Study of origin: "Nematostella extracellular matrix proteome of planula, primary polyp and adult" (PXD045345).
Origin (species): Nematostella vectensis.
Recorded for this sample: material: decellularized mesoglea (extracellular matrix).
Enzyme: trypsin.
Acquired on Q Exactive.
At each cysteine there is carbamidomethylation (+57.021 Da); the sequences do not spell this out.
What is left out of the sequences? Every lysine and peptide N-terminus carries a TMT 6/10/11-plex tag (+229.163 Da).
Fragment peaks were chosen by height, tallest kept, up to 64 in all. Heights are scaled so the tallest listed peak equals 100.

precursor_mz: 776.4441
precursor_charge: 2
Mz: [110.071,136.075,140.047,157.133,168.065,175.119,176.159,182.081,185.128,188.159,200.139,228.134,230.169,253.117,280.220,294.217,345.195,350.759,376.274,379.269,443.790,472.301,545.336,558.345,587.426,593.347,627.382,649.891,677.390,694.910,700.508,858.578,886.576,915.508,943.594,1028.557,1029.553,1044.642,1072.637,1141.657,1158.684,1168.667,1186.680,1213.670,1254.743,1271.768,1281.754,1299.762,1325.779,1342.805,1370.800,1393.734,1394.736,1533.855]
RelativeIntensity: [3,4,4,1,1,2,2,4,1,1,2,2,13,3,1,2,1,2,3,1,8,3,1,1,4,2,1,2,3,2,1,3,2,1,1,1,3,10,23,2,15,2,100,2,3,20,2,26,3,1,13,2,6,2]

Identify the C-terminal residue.
Tyrosine, written Y.

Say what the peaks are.
y1 182.08
y2 253.12
b1 587.43
b2 700.51
b4 886.58
b5 943.59
b5++ 472.30
b6 1072.64
b7 1186.68
b8 1299.76
b9 1370.80
b7-H2O 1168.67
b8-H2O 1281.75
b9-NH3++ 677.39
a4 858.58
a6 1044.64
a7 1158.68
a8 1271.77
a9 1342.81
internal LA-CO 157.13
internal LA 185.13
internal NL-CO 200.14
internal NL 228.13
imm Y 136.08
whole tag 230.17

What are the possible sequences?
- KLGEGENLAY, 99%